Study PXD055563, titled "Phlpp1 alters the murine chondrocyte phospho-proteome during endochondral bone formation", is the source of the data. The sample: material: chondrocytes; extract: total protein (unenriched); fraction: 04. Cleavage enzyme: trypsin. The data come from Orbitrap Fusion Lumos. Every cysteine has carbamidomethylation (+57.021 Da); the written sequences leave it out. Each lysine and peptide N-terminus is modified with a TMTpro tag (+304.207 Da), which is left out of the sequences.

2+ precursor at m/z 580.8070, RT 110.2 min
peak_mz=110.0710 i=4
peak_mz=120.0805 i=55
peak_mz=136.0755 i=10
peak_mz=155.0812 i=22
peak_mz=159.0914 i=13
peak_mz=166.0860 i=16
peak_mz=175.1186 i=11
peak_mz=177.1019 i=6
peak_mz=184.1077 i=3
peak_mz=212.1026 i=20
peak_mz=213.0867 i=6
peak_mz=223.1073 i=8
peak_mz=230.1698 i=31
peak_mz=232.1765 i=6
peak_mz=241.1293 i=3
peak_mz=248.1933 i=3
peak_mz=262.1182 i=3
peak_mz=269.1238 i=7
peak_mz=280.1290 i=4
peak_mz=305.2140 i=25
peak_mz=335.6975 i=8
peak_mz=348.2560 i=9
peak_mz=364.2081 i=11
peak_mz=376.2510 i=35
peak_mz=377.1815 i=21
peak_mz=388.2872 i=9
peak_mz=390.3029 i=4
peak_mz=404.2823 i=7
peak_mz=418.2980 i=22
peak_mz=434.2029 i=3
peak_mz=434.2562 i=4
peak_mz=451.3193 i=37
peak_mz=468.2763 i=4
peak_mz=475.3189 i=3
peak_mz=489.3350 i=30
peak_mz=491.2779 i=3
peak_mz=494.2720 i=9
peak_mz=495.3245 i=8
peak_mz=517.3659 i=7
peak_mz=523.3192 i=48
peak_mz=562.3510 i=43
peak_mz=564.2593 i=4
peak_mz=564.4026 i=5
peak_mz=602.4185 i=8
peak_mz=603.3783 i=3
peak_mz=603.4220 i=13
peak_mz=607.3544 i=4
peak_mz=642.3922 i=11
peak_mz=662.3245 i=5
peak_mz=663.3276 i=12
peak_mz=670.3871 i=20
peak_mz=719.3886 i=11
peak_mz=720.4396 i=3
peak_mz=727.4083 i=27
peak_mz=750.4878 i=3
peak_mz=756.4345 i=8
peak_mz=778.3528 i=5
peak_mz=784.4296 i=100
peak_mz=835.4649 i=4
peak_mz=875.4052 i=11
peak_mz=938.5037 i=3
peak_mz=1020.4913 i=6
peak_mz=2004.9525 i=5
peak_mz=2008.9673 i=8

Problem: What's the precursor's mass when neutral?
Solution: A neutral mass of 1159.599 Da follows from (m/z − 1.00728) × 2.

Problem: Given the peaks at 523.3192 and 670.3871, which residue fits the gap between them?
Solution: The distance between the peaks is 147.0679, which fits the residue mass of phenylalanine (F), 147.0684.

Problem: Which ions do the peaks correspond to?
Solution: 120.08 immonium F; 155.08 internal GP; 166.09 y1+; 212.10 internal GGP; 223.11 y2+; 262.12 y3-H2O+; 269.12 internal GGPG; 280.13 y3+; 305.21 intact tag; 348.26 a1+; 376.25 b1+; 377.18 y4+; 434.20 y5+; 495.32 a2+; 523.32 b2+; 642.39 a3+; 670.39 b3+; 727.41 b4+; 756.43 a5+; 784.43 b5+; 938.50 b7+

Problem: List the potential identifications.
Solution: AFFGGPGGF - 0.99

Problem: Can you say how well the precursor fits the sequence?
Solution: Using the theoretical m/z of 580.8066, one obtains an error of +0.7 ppm.

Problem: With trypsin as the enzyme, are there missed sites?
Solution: Missed cleavages: none.